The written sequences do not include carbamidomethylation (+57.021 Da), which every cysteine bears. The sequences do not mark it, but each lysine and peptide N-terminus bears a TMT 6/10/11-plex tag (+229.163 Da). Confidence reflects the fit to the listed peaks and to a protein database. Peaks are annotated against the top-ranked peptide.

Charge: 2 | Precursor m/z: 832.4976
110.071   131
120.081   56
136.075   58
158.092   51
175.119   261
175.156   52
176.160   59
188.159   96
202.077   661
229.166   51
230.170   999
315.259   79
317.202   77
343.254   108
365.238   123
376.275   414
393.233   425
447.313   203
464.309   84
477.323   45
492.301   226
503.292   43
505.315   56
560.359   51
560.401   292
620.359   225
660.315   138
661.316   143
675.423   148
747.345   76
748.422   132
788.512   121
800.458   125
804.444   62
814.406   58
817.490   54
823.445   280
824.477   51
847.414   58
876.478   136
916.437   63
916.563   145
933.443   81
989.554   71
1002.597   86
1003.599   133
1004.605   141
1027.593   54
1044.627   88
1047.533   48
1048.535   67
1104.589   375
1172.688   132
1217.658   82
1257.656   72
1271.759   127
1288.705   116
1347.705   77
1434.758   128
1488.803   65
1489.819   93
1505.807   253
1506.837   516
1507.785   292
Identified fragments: imm Y = 136.075, tag ion = 230.170, a1 = 365.238, y1 = 376.275, b1 = 393.233, y2 = 447.313, a2 = 464.309, b2 = 492.301, y3 = 560.401, b3 = 620.359, y4 = 675.423, b4 = 748.422, y5 = 788.512, b5 = 876.478, y6 = 916.563, b6 = 989.554, y7-NH3 = 1027.593, y7 = 1044.627, b7 = 1104.589, y8 = 1172.688, b8 = 1217.658, y9 = 1271.759, b9 = 1288.705
Shortlist: {"YVQQQIDLAK": "90%"}
PTMs: only the fixed ones
Elemental formula: C70[13C]8H128N16[15N]2O21
Backbone bonds with an ion: 9 of 9
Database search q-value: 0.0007

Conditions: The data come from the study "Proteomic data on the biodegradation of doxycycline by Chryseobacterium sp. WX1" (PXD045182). The sample derives from Chryseobacterium sp. P567. The digestion used trypsin. For these measurements the instrument was Orbitrap Exploris 480 and fragmentation was done by HCD.